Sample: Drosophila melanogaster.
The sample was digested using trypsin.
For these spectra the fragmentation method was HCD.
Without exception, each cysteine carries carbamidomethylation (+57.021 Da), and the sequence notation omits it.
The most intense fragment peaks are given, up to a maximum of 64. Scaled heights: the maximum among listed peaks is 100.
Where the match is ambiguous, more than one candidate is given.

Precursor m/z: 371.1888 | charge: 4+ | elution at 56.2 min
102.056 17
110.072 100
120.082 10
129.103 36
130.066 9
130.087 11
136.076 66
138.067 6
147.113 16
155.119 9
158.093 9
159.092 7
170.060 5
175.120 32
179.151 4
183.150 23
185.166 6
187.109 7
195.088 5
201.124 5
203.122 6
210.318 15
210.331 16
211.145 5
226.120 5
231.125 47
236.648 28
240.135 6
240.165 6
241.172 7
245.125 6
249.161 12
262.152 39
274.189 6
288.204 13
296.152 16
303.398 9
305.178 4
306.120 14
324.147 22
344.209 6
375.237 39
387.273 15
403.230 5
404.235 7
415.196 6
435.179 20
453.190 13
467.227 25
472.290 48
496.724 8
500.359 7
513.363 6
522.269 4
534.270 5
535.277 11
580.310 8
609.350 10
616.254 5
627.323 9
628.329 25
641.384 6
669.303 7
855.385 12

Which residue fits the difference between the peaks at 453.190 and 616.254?
The gap comes to 163.064. The residue that fits is tyrosine (Y), residue mass 163.063.

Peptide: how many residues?
Residues: 11.

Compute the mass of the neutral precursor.
Neutral mass: 1480.726 Da; formula: (m/z − 1.00728) × 4.

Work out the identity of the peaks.
m/z 102.056: immonium E
m/z 110.072: immonium H
m/z 136.076: immonium Y
m/z 158.093: y(1)-NH3
m/z 159.092: immonium W
m/z 175.120: y(1)
m/z 183.150: int. PI-CO
m/z 201.124: int. IS
m/z 211.145: int. PI
m/z 236.648: y(4)^2
m/z 245.125: y(2)-NH3
m/z 262.152: y(2)
m/z 296.152: a(2)
m/z 305.178: y(5)^2
m/z 324.147: b(2)
m/z 375.237: y(3)
m/z 435.179: b(3)-H2O
m/z 453.190: b(3)
m/z 472.290: y(4)
m/z 496.724: b(7)-H2O^2
m/z 609.350: y(5)
m/z 616.254: b(4)
m/z 855.385: b(6)-H2O

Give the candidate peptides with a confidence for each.
HWEYEKHPISR
Est. probability: 99%

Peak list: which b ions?
b2, b3 and b4.